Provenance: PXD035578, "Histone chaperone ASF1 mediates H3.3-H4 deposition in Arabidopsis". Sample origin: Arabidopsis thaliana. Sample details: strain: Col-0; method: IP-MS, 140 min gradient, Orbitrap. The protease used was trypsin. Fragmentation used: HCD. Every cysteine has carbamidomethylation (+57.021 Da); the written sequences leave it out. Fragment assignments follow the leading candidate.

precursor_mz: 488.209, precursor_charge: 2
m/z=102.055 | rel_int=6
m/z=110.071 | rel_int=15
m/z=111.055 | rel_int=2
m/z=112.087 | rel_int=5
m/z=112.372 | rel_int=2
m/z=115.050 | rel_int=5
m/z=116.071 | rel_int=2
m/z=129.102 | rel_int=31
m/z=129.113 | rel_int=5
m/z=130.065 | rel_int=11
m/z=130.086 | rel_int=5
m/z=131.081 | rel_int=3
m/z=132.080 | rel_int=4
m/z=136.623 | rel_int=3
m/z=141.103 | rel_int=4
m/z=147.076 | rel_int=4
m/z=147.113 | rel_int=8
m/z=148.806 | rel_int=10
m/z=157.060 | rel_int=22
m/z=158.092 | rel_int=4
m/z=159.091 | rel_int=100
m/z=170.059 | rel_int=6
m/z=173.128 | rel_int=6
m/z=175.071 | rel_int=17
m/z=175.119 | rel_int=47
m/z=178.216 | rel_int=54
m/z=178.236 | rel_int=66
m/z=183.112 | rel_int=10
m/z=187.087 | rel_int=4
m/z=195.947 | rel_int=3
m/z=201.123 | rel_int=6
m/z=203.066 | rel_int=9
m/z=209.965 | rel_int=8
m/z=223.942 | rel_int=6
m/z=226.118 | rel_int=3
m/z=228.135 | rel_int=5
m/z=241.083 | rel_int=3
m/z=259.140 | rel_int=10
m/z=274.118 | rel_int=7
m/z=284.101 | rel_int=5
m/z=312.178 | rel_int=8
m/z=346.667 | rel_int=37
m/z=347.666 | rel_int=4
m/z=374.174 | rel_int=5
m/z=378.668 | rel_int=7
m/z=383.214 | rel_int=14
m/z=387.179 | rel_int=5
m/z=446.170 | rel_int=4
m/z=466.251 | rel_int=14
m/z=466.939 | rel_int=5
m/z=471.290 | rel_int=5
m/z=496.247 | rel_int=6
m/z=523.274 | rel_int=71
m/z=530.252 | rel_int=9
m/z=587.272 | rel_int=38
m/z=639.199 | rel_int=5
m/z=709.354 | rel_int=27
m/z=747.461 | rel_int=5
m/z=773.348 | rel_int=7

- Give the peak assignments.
  imm H 110.071, imm R-NH3 112.087, imm R 129.113, y1-NH3 158.092, imm W 159.091, a2 175.071, y1 175.119, b2 203.066, y2 312.178, y6-NH3++ 378.668, y3 383.214, y6++ 387.179, b4 446.170, y4-CH4SO 466.251, y5-CH4SO 523.274, y4 530.252, y5 587.272, y6-CH4SO 709.354, y6 773.348

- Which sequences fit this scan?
  SDWGM(+15.99)AHR (confidence 0.99)

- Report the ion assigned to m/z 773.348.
  m/z 773.348 is y6: the last 6 residues (WGMAHR), charge 1+.